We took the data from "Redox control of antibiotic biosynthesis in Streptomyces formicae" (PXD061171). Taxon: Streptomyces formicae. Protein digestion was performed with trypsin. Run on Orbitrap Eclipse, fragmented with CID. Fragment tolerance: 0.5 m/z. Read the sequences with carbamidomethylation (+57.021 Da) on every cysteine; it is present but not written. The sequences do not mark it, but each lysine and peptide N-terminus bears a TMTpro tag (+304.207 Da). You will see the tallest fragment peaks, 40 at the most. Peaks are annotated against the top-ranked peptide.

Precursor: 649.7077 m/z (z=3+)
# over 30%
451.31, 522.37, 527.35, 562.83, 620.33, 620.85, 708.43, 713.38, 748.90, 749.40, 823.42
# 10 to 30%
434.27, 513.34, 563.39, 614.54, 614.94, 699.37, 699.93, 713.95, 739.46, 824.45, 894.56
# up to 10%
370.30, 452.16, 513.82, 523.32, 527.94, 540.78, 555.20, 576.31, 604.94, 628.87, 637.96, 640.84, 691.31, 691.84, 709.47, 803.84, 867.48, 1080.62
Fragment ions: b4^2+ at 370.30, b5^2+ or y1-17 at 434.27, y1 at 451.31, y1 13C at 452.16, y2 at 522.37, y2 13C at 523.32, a2 or b6^2+ at 527.35, y6^2+ at 540.78, b7^2+ at 562.83, y7^2+ at 604.94, b8^2+ at 620.33, y8^2+ at 640.84, y3-17 at 691.31, y3 at 708.43, y3 13C at 709.47, b9^2+ at 713.38, b4 at 739.46, b10^2+ at 748.90, y4 at 823.42, y4 13C at 824.45, b5 at 867.48, y5 at 894.56, y6 at 1080.62
ID: LHLAQWADWAK
Estimated confidence: 99%
Modifications: only the fixed ones | Chemical formula: C80[13C]14H141N19[15N]4O21 | Mass error: -0.6 ppm | Backbone bonds with an ion: 8 of 10 | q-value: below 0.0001 | From protein: Putative secreted protein (KY5_0310c, A0A291Q1F6) | Protein's organism: Streptomyces formicae